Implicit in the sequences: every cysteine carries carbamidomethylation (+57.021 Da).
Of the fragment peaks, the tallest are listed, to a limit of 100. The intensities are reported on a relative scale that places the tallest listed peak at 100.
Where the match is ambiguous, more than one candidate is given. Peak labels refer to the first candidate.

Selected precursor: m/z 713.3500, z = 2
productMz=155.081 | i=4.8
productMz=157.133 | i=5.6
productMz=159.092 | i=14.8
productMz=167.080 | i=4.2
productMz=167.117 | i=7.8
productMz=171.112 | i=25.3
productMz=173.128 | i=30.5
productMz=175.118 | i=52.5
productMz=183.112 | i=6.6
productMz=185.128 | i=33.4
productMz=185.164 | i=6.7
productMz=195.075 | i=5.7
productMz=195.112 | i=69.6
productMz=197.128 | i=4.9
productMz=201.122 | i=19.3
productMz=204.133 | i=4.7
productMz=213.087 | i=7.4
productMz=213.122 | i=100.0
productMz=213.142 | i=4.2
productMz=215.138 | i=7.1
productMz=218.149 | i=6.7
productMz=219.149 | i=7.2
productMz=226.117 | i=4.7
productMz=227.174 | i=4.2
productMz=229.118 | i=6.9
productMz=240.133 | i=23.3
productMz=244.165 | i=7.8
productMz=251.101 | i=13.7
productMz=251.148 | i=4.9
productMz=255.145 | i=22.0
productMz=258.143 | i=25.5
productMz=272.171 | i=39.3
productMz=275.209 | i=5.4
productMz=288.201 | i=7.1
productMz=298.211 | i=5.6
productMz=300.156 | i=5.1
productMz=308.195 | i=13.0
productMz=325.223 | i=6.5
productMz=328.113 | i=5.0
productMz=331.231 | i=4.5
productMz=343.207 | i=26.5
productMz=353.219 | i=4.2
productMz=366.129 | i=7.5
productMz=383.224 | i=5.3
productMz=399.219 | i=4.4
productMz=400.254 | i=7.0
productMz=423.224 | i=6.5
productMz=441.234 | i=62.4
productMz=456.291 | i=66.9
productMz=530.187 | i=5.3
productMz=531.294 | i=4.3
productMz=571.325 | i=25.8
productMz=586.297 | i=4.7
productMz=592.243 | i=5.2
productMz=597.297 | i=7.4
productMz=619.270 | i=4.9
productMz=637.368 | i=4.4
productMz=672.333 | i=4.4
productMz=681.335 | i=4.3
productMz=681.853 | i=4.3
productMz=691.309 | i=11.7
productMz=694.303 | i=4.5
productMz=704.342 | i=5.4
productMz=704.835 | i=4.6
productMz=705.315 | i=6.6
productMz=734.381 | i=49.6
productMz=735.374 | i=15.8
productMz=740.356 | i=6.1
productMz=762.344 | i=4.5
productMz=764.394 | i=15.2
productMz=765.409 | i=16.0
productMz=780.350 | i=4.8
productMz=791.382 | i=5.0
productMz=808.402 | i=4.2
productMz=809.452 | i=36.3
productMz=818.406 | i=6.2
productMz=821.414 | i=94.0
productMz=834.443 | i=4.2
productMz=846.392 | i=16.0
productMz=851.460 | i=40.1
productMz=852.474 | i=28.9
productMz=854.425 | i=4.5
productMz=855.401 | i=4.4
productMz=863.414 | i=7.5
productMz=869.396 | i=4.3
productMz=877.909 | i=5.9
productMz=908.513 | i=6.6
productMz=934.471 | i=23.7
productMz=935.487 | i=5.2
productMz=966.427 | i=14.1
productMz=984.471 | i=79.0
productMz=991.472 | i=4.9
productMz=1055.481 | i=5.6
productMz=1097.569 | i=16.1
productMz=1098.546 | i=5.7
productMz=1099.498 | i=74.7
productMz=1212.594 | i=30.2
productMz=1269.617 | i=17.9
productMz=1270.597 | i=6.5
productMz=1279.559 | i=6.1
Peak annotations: 175.118 = y1 +R | 272.171 = y2 +P | 343.207 = y3 +A | 456.291 = y4 +L | 571.325 = y5 +D | 734.381 = y6 +Y | 821.414 = y7 +S | 984.471 = y8 +Y | 1099.498 = y9 +D | 1212.594 = y10 +L | 1269.617 = y11 +G | 855.401 = b7 | 255.145 = y2-NH3 | 704.342 = p-H2O²⁺ | 704.835 = p-NH3²⁺ | 300.156 = int(DLA) | 366.129 = int(DYS)
Likeliest peptide: [Carbamyl]-LGLDYSYDLAPR (confidence 90%)
Modified residues: carbamylation on the N-terminus | Molecular formula: C64H96N16O21 | Calculated monoisotopic mass: 1424.6936 Da | Mass error: -5.7 ppm | Explained intensity: 38% | Bonds covered: 11 of 11 | Measured neutral mass: 1424.685 Da

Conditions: Taxonomy: Homo sapiens. Recorded for this sample: material: monocyte culture supernatant (secretome); method: SDS-PAGE in-gel digest, nanoLC-MS/MS Q Exactive HCD, label-free. Protein digestion was performed with trypsin. Fragmentation = HCD.